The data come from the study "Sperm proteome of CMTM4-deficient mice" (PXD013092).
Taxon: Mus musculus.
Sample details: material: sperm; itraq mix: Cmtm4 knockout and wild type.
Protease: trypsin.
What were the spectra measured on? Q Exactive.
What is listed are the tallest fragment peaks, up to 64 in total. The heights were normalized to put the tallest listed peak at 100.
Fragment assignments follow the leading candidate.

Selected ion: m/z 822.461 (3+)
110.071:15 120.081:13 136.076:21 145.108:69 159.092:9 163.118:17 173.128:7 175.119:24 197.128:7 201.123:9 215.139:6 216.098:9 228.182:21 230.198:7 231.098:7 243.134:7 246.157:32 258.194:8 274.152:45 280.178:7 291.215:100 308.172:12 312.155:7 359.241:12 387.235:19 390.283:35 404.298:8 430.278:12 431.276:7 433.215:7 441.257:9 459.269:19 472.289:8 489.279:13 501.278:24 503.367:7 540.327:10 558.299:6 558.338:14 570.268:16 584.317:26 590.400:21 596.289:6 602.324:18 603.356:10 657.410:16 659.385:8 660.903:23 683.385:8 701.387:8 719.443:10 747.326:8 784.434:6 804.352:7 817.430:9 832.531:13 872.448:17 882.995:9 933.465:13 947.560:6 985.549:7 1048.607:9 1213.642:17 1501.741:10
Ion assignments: [(291.215, "y1"), (390.283, "y2"), (503.367, "y3"), (590.400, "y4"), (719.443, "y5"), (832.531, "y6"), (947.560, "y7"), (1048.607, "y8"), (660.903, "y9²⁺"), (882.995, "y13²⁺"), (274.152, "b1"), (387.235, "b2"), (501.278, "b3"), (602.324, "b4"), (817.430, "b12²⁺"), (584.317, "b4-H2O"), (683.385, "b5-H2O"), (784.434, "b6-H2O"), (246.157, "a1"), (359.241, "a2"), (173.128, "int. TV-CO"), (201.123, "int. TV"), (215.139, "int. LE-CO"), (216.098, "int. NT"), (231.098, "int. TE"), (243.134, "int. LE"), (489.279, "int. DK(itraq4)T"), (145.108, "cleaved tag")]
Candidate: (itraq4)-ELNTVTEVDK(itraq4)TDLESLVK(itraq4)
Confidence in the match: 0.99
Other possibilities: none close
Modifications: an iTRAQ 4-plex tag on the N-terminus, an iTRAQ 4-plex tag on K10 and an iTRAQ 4-plex tag on K18
Theoretical neutral mass: 2464.3638 Da
Share of listed intensity explained: 58%
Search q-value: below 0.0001
Stretches of unproven order: T6-D9